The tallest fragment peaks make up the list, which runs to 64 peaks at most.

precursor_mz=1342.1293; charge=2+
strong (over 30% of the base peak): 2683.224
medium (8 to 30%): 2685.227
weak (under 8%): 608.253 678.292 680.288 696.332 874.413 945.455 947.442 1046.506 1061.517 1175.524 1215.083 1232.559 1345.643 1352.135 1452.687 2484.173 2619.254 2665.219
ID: AQGVSGNVM(+15.99)TVDYLGETAPVAQC(+57.02)SGR [90%]
Modifications: oxidation on M9 and carbamidomethylation on C23; Elemental formula: C110H179N33O41S2; Calculated monoisotopic mass: 2682.2378 Da
Annotation:
678.292 y6
696.332 b8-NH3
874.413 y8
945.455 y9
1046.506 y10
1175.524 b12
1232.559 y12
1345.643 y13
2683.224 p

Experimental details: The protease used was trypsin. Instrument = timsTOF Pro.